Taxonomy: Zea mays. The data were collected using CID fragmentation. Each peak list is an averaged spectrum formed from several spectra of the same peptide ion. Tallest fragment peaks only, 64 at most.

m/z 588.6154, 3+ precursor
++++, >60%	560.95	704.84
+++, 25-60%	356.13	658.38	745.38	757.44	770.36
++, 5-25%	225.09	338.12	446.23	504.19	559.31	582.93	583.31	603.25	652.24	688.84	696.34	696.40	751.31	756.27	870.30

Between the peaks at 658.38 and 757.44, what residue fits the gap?
The interval measures 99.06 and matches valine (V), residue mass 99.07.

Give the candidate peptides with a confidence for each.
{"SHMPGMDNHVVIQGNK": "very high"}

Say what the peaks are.
225.09 -> b2, 338.12 -> b3-H2O, 356.13 -> b3, 446.23 -> y4, 504.19 -> b9²⁺, 559.31 -> y5, 582.93 -> parent-NH3³⁺, 603.25 -> b11²⁺, 652.24 -> int PGMDNH, 658.38 -> y6, 696.34 -> y13-NH3²⁺, 704.84 -> y13²⁺, 756.27 -> b7, 757.44 -> y7, 770.36 -> y14²⁺, 870.30 -> b8

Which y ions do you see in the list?
y4, y5, y6, y7, y13 and y14.

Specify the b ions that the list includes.
b2, b3, b7, b8, b9 and b11.

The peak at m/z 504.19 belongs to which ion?
mz=504.19; ion=b9²⁺; description=the first 9 residues (SHMPGMDNH), charge 2+